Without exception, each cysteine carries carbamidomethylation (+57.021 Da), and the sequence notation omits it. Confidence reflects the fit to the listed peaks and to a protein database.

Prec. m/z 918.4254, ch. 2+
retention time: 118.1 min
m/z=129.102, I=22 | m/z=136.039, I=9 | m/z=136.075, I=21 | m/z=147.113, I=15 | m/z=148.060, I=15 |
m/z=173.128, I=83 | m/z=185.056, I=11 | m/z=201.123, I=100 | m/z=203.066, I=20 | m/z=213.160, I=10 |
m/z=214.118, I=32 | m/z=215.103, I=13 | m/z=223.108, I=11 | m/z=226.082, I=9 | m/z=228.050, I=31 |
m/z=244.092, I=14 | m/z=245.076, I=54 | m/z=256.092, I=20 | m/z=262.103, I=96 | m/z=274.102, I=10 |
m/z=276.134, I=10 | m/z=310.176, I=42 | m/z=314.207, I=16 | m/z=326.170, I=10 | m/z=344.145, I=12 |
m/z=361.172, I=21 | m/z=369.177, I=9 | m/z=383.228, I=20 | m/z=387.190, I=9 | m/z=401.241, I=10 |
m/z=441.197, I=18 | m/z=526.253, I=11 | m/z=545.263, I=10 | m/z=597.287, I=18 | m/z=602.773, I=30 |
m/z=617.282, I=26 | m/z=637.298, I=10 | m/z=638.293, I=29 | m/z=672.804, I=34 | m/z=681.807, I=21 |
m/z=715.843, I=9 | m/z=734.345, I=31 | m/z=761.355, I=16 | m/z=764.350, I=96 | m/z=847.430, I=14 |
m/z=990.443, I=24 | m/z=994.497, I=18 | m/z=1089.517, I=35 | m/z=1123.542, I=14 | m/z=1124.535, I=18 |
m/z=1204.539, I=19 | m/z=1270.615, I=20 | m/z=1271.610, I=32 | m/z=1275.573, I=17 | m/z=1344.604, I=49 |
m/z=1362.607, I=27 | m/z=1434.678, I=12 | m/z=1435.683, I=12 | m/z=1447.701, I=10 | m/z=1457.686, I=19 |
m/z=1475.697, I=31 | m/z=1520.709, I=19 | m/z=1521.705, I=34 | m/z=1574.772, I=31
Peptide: GFFQHFPEVDASLVNE
Est. probability: 90%
Formula: C85H118N20O26
Calculated monoisotopic mass: 1834.8526 Da
Precursor mass error: -8.9 ppm
Matched intensity: 68%
Bonds covered: 10 of 15
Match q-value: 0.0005
Taxon: Nematostella vectensis
Order taken from the database: G1-H5, P7-E8
Annotated peaks: {"148.060": "y1", "173.128": "SL-CO internal", "201.123": "SL internal", "213.160": "LV internal", "214.118": "VN internal", "215.103": "VD internal", "244.092": "y2-H2O", "245.076": "y2-NH3", "256.092": "DAS-H2O internal", "262.103": "y2", "274.102": "DAS internal", "276.134": "FQ internal", "326.170": "PEV internal", "344.145": "y3-NH3", "361.172": "y3", "387.190": "DASL internal", "441.197": "PEVD internal", "545.263": "b9(2+)", "602.773": "b10(2+)", "617.282": "b5", "638.293": "b11(2+)", "672.804": "b12-H2O(2+)", "681.807": "b12(2+)", "734.345": "y13-NH3(2+)", "764.350": "b6", "990.443": "b8", "1089.517": "b9", "1204.539": "b10", "1275.573": "b11", "1344.604": "b12-H2O", "1362.607": "b12", "1447.701": "a13", "1457.686": "b13-H2O", "1475.697": "b13", "1574.772": "b14"}

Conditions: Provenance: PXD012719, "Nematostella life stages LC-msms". Derived from Nematostella vectensis. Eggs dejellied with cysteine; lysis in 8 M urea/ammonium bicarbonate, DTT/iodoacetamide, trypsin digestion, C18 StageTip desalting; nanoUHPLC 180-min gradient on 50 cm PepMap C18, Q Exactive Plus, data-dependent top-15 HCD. The digesting enzyme was trypsin. The technique used to fragment the peptides was HCD.